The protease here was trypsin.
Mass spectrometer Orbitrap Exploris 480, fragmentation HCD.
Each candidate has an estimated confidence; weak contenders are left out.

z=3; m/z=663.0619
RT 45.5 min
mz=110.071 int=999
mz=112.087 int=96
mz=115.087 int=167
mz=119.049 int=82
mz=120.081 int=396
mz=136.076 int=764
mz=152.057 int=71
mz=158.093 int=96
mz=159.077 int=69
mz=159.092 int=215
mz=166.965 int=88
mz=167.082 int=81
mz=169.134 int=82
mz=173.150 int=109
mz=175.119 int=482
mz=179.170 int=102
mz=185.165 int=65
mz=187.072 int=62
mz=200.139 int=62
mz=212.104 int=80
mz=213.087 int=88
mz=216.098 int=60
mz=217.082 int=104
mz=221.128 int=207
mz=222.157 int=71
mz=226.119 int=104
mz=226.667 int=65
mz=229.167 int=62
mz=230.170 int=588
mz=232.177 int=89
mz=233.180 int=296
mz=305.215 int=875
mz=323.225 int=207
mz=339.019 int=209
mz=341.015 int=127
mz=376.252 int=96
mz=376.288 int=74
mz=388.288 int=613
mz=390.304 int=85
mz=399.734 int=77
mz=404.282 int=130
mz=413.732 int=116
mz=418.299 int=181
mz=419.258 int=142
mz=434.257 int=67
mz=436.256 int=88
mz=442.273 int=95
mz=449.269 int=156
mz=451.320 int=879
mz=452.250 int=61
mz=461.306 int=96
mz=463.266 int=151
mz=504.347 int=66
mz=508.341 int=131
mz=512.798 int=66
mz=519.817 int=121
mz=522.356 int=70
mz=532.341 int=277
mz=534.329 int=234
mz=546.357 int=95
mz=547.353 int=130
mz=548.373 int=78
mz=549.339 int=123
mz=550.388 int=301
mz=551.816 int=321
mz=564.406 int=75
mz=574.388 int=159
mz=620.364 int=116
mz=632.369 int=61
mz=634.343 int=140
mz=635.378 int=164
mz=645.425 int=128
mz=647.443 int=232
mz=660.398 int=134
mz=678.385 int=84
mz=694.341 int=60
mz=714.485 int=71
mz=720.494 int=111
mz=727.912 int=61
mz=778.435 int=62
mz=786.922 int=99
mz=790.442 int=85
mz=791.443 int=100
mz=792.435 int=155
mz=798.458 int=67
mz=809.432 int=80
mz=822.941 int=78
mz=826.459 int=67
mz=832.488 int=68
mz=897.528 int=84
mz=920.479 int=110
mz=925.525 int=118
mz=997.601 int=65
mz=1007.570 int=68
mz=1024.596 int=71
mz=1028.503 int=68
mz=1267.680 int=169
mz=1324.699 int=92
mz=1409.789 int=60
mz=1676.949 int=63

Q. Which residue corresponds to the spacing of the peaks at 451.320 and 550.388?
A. Gap 99.068: valine (V), residue mass 99.068.

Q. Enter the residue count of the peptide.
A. Residues: 12.

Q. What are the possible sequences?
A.
  (+304.21)-RFSMVVQDGIVK(+304.21)	0.99

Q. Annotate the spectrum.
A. [(112.087, "imm. R-NH3"), (120.081, "imm. F"), (305.215, "cleaved tag"), (413.732, "b4++"), (451.320, "y1+"), (463.266, "b5++"), (512.798, "b6++"), (550.388, "y2+"), (634.343, "b8++"), (678.385, "b3-NH3+"), (720.494, "y4+"), (798.458, "a4+"), (809.432, "b4-NH3+"), (826.459, "b4+"), (897.528, "a5+"), (925.525, "b5+"), (1007.570, "b6-NH3+"), (1024.596, "b6+"), (1267.680, "b8+"), (1324.699, "b9+")]